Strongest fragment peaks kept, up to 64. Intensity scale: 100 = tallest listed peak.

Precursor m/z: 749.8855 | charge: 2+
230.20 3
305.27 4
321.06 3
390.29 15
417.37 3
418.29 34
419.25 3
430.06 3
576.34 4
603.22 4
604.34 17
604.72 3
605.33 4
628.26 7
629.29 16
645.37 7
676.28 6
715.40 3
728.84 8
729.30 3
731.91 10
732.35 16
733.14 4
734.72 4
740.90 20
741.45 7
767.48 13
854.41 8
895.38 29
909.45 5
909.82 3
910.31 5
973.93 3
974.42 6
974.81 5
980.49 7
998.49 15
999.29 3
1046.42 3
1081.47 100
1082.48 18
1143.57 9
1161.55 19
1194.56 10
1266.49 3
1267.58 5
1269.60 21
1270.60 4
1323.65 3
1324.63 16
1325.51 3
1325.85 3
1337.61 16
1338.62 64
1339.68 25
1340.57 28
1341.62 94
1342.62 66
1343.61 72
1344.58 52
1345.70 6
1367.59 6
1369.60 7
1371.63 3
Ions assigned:
  321.06 y2-NH3
  390.29 a1
  418.29 b1
  419.25 b1 M+1
  576.34 a2
  604.34 b2
  628.26 y5-NH3
  645.37 y5
  732.35 y6
  740.90 precursor-H2O^2+
  767.48 b3
  854.41 b4
  895.38 y7
  980.49 b6-H2O
  998.49 b6
  999.29 b6 M+1
  1081.47 y8
  1082.48 y8 M+1
  1143.57 b7-H2O
  1161.55 b7
  1324.63 b8
  1325.51 b8 M+1
Match: [+304.2071]-LWYSGSYYR - very strong, 99%
PTMs: a TMTpro tag on the N-terminus
Calculated mass: 1497.7577 Da
Precursor mass error: -0.8 ppm
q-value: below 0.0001
Source protein: Histidine--tRNA ligase (hisS, A0A291Q3K6)

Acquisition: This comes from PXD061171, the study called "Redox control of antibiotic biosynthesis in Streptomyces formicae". The sample was prepared from Streptomyces formicae. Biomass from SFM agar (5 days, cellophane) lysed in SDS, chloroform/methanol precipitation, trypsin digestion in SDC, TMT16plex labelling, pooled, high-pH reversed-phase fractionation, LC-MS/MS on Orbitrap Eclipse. Sample conditions: material: whole-cell biomass; medium: SFM agar; time: 5 days growth. The proteins were cleaved with trypsin. Data were collected with CID fragmentation on Orbitrap Eclipse. Low-resolution MS/MS; allow 0.5 m/z on fragment masses.